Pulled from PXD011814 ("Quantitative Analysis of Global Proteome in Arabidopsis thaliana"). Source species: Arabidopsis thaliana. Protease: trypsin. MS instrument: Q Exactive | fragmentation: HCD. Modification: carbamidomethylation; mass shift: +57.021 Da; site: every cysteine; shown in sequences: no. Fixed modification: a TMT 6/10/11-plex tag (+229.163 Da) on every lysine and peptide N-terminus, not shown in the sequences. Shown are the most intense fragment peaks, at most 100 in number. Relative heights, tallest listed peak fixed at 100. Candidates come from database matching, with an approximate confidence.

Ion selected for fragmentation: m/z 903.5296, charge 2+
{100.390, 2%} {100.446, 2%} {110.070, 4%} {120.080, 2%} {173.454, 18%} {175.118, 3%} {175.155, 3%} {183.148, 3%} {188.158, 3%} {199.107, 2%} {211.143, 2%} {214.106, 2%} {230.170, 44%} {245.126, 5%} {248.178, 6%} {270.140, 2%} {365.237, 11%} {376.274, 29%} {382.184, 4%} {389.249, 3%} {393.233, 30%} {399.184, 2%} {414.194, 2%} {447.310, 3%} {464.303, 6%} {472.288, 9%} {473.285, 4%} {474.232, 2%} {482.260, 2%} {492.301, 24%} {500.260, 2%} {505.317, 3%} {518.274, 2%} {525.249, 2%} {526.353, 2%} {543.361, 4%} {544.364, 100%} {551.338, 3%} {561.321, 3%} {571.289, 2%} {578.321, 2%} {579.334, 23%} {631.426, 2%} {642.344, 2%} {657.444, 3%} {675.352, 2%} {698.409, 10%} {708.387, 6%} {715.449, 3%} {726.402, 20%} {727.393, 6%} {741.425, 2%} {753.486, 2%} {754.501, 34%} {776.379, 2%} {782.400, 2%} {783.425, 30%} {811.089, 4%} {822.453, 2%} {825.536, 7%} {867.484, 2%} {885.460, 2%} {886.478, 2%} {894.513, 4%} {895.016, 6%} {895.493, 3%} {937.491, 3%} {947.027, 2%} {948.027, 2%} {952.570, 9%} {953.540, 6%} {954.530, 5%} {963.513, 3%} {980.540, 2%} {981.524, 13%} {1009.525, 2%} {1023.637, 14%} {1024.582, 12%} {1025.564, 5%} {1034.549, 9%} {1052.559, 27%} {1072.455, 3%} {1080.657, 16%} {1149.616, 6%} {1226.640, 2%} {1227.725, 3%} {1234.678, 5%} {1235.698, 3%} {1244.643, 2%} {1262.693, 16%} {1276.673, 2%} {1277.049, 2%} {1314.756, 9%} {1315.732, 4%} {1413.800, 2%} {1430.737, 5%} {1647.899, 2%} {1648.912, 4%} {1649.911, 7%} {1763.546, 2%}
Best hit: YVSFGPTAPIPAK
Confidence: 99%
Modified residues: only the fixed ones
Molecular formula: C81[13C]8H138N16[15N]2O21
Matched intensity: 69%
Bond coverage: 11 of 12
Measured neutral mass: 1805.045 Da
Cleavage: one end was not made by the enzyme
Stretches of unproven order: P6-T7
Labelled peaks: 120.080 F immonium | 183.148 internal-PI-CO | 199.107 internal-PT | 211.143 internal-PI | 230.170 whole tag | 365.237 a1 | 376.274 y1 | 393.233 b1 | 447.310 y2 | 464.303 a2 | 492.301 b2 | 526.353 y3-H2O | 544.364 y3 | 551.338 a3 | 561.321 b3-H2O | 579.334 b3 | 657.444 y4 | 698.409 y12-H2O²⁺ | 708.387 b4-H2O | 726.402 b4 | 754.501 y5 | 783.425 b5 | 825.536 y6 | 894.513 p-H2O²⁺ | 895.016 p-NH3²⁺ | 963.513 b7-H2O | 981.524 b7 | 1023.637 y8 | 1034.549 b8-H2O | 1052.559 b8 | 1080.657 y9 | 1149.616 b9 | 1227.725 y10 | 1262.693 b10 | 1314.756 y11